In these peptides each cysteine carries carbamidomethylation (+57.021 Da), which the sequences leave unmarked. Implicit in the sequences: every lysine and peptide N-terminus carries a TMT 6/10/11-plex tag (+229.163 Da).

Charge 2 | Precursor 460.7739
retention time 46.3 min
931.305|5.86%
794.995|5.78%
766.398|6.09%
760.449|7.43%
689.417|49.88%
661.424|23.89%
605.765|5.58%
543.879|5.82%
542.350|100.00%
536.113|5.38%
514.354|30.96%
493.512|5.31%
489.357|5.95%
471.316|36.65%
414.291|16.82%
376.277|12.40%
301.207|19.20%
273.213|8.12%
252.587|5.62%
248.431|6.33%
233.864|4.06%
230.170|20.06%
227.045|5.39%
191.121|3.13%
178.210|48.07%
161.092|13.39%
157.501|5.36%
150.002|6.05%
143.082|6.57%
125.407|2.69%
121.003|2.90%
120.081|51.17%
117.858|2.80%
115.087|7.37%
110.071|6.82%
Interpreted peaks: imm F at 120.08, y(2)-H2O at 143.08, y(2) at 161.09, cleaved tag at 230.17, a(1) at 273.21, b(1) at 301.21, b(2) at 414.29, b(3) at 471.32, a(4) at 514.35, b(4) at 542.35, a(5) at 661.42, b(5) at 689.42, b(6) at 760.45
Top hit: AIGAFAAA - 99%
From protein: Parvalbumin alpha (Pvalb, P32848) | Location: 15-22 | Taxon: Mus musculus | Measured neutral mass: 919.533 Da | Peptide ends: one end was not made by the enzyme

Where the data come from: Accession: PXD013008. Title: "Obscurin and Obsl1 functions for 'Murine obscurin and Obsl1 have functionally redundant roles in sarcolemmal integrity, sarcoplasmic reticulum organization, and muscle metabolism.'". Species: Mus musculus. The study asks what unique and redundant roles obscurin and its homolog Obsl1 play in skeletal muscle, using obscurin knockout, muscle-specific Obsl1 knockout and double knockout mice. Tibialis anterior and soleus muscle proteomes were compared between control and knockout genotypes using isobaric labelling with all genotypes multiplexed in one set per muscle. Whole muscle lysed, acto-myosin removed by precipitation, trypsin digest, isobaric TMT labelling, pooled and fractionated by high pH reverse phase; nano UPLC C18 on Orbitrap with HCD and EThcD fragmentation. Recorded for this sample: run type: fraction series; material: tibialis anterior muscle. Proteolysis: trypsin. Note that the data were acquired on LTQ Orbitrap Elite with HCD fragmentation.